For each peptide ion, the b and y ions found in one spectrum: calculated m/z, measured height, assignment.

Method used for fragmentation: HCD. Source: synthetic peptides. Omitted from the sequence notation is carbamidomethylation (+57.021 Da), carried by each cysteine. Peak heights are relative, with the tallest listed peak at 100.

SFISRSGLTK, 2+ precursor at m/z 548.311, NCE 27
{147.113, 67} y1
{235.108, 67} b2
{248.160, 67} y2
{431.261, 67} y8++
{748.431, 67} y7
{848.462, 100} b8
{861.515, 100} y8
{949.510, 67} b9

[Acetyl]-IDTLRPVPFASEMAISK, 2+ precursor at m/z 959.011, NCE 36
{147.113, 32} y1
{234.145, 85} y2
{271.129, 4} b2
{347.229, 26} y3
{372.177, 12} b3
{418.266, 13} y4
{467.771, 20} b8++
{485.261, 5} b4
{541.306, 12} b9++
{549.307, 7} y5
{576.824, 18} b10++
{620.340, 6} b11++
{641.362, 25} b5
{765.381, 4} y7
{823.950, 8} y15++
{837.483, 100} b7
{1080.539, 6} y10
{1081.604, 28} b9
{1152.641, 20} b10
{1239.673, 15} b11
{1368.716, 57} b12
{1499.756, 11} b13
{1570.793, 31} b14
{1683.877, 6} b15

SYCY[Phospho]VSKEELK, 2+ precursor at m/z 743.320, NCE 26
{147.113, 25} y1
{251.103, 12} b2
{260.197, 28} y2
{389.239, 12} y3
{411.133, 5} b3
{518.282, 12} y4
{618.273, 100} y9++
{646.377, 6} y5
{654.163, 15} b4
{699.804, 23} y10++
{733.409, 35} y6
{753.231, 5} b5
{832.477, 23} y7
{1075.507, 36} y8
{1097.401, 6} b8
{1226.443, 29} b9
{1235.538, 30} y9
{1339.528, 17} b10

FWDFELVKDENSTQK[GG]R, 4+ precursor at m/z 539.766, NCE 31
{175.119, 20} y1
{273.161, 4} y3++
{323.685, 7} y4++
{334.155, 42} b2
{367.201, 6} y5++
{417.257, 40} y2
{424.223, 4} y6++
{449.182, 19} b3
{545.315, 100} y3
{608.302, 10} y14+++
{610.305, 37} y9++
{646.363, 38} y4
{655.309, 11} b10++
{659.839, 37} y10++
{716.381, 53} y11++
{725.293, 12} b5
{733.395, 17} y5
{780.902, 60} y12++
{838.377, 6} b6
{854.437, 45} y13++
{911.950, 19} y14++
{976.481, 15} y7
{1091.508, 13} y8

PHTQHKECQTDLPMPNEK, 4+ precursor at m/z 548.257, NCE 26
{147.113, 2} y1
{235.119, 9} b2
{244.129, 6} y4++
{276.155, 3} y2
{358.176, 68} y6++
{390.198, 2} y3
{414.718, 6} y7++
{454.867, 57} b11+++
{464.225, 1} b4
{487.251, 78} y4
{492.561, 22} b12+++
{524.912, 7} b13+++
{573.759, 4} b9++
{601.284, 2} b5
{618.292, 16} y5
{624.283, 4} b10++
{681.796, 100} b11++
{698.323, 2} y17+++
{715.344, 91} y6
{731.321, 3} y12++
{738.338, 75} b12++
{828.428, 4} y7
{852.385, 4} b14++
{943.455, 2} y8